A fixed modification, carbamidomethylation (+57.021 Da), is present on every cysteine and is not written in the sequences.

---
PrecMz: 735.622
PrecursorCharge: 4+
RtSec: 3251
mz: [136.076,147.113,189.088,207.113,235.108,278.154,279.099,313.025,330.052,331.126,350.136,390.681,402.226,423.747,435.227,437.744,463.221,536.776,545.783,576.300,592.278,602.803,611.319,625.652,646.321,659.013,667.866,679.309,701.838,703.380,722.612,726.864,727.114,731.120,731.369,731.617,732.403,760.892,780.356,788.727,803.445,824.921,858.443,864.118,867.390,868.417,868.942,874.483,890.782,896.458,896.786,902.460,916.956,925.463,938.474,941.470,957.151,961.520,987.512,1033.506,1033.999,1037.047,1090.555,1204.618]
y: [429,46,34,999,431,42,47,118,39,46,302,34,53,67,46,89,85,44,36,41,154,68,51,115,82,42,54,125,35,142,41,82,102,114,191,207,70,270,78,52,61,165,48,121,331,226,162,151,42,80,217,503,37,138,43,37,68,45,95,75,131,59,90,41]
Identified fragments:
147.113 y1 +K
278.154 y2 +M
592.278 y5 +GEQ
679.309 y6 +S
780.356 y7 +T
390.681 y7^2
867.390 y8 +S
611.319 y11^2 +RVV
667.866 y12^2 +L
703.380 y13^2 +A
760.892 y14^2 +D
824.921 y15^2 +Q
925.463 y17^2 +NS
1033.506 y19^2 +SE
788.727 y22^3 +RAA
864.118 y24^3 +LL
902.460 y25^3 +D
235.108 b2 +AY
350.136 b3 +D
463.221 b4 +L
576.300 b5 +L
732.403 b6 +R
803.445 b7 +A
402.226 b7^2
874.483 b8 +A
437.744 b8^2
961.520 b9 +S
1090.555 b10 +E
545.783 b10^2
602.803 b11^2 +N
646.321 b12^2 +S
625.652 b17^3
987.512 b18^2 +V
1037.047 b19^2 +V
916.956 y17-NH3^2
536.776 b10-H2O^2
701.838 b13-NH3^2
207.113 a2
435.227 a4
731.120 precursor-H2O^4
731.369 precursor-NH3^4
189.088 int. ST
279.099 int. YD
331.126 int. SEN
136.076 immonium Y
731.617 precursor-NH3^4 isotope
1033.999 y19^2 isotope
Top candidate: AYDLLRAASENSQDALRVVSTSGEQMK
Estimated probability: 0.99
PTMs: none
Calculated mass: 2938.4454 Da
Backbone bonds with an ion: 23 of 26
Source protein: DNA-binding protein Ikaros (IKZF1, Q13422)
Location: 434-460
Organism: Homo sapiens
Precursor neutral mass: 2938.459 Da

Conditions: Sample species: Homo sapiens. Cleaved with trypsin. Acquired with HCD fragmentation.